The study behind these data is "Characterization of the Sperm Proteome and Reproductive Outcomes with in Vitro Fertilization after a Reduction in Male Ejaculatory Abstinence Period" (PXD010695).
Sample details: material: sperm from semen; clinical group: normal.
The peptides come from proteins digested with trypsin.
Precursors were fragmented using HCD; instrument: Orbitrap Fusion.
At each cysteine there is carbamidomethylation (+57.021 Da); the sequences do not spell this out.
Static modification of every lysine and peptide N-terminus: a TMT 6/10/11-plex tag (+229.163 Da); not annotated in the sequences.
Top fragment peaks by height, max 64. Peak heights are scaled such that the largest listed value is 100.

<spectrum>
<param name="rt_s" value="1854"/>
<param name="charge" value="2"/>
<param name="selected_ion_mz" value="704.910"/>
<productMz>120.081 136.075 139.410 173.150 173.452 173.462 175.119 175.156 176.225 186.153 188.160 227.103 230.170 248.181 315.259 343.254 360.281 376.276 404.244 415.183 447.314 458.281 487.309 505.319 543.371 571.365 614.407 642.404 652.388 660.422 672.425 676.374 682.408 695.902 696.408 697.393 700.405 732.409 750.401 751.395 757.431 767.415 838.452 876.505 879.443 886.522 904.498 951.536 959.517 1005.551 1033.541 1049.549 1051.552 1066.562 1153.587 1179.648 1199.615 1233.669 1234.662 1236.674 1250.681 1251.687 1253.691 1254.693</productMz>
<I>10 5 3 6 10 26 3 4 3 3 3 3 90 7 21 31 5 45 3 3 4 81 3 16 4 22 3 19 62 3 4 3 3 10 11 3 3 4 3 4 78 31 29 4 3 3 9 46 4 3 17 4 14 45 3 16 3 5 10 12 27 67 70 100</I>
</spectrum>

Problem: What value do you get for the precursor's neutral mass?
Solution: 1407.805 Da [(m/z − 1.00728) × 2].

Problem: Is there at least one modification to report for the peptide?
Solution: No reportable modification.

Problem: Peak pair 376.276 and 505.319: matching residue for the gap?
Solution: The gap amounts to 129.043; the matching residue is glutamate (E) at residue mass 129.043.

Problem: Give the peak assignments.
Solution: 376.276 y1; 505.319 y2; 652.388 y3; 767.415 y4; 838.452 y5; 951.536 y6; 1066.562 y7; 343.254 b1; 458.281 b2; 571.365 b3; 642.404 b4; 757.431 b5; 904.498 b6; 1033.541 b7; 487.309 y2-18; 315.259 a1; 543.371 a3; 614.407 a4; 876.505 a6; 1005.551 a7; 695.902 prec-18^2+; 415.183 int DLAD; 120.081 immonium F; 230.170 cleaved tag; 696.408 prec-18^2+ M+1

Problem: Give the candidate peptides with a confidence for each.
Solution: IDLADFEK
Est. probability: 99%

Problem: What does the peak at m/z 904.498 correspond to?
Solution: The ion b6 gives the peak at m/z 904.498; it corresponds to the first 6 residues (IDLADF), charge 1+.

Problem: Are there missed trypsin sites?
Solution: No.

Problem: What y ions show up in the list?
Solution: y1, y2, y3, y4, y5, y6 and y7.

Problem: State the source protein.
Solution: Fibrinogen-like protein 1 (FGL1, Q08830), residues 174 to 181.